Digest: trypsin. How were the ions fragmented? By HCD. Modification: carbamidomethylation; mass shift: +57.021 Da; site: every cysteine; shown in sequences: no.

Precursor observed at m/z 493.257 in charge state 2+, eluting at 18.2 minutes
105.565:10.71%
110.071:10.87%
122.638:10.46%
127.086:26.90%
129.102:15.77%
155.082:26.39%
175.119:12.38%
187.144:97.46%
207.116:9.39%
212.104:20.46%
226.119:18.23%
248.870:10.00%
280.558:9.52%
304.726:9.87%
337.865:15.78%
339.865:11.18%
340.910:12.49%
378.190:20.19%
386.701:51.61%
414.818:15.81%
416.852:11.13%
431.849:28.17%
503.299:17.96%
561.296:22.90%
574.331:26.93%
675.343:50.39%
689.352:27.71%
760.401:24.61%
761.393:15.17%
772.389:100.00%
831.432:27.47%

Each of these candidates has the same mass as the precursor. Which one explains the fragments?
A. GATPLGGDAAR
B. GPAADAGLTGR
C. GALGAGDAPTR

(B)

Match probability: 99%
Peak annotations:
- 127.086: a2
- 155.082: b2
- 175.119: y1
- 226.119: b3
- 503.299: y5
- 574.331: y6
- 689.352: y7
- 760.401: y8
- 831.432: y9